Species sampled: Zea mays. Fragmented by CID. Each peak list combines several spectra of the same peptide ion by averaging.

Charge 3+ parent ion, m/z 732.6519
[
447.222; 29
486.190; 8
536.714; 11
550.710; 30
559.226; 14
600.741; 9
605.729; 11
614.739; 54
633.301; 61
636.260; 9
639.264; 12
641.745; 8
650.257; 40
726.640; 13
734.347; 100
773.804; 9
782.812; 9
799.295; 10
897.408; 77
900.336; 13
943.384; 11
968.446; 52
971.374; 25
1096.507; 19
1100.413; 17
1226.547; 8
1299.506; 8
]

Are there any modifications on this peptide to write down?
The answer is yes: carbamidomethylation on C7.

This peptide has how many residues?
Peptide length = 19 residues.

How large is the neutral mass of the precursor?
2194.934 Da = 3 × (m/z − 1.00728).

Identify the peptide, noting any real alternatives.
PTSHSEC[+57.0215]TAEQAYTWSQGR
Conf.: 99%

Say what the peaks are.
447.222 [y4]; 486.190 [b9++]; 550.710 [b10++]; 605.729 [b11-H2O++]; 614.739 [b11++]; 633.301 [y5]; 639.264 [b6]; 641.745 [b12-NH3++]; 650.257 [b12++]; 726.640 [prec-H2O+++]; 734.347 [y6]; 773.804 [b14-NH3++]; 799.295 [b7]; 897.408 [y7]; 900.336 [b8]; 943.384 [a9]; 968.446 [y8]; 971.374 [b9]; 1096.507 [y9]; 1100.413 [b10]; 1299.506 [b12]

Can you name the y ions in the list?
y4, y5, y6, y7, y8 and y9.

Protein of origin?
NADP-dependent malic enzyme, chloroplastic (MOD1, P16243), residues 493 to 511.

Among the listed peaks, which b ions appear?
b6, b7, b8, b9, b10, b11 and b12.

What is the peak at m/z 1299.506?
The signal at m/z 1299.506 is annotated b12: the first 12 residues (PTSHSECTAEQA), charge 1+.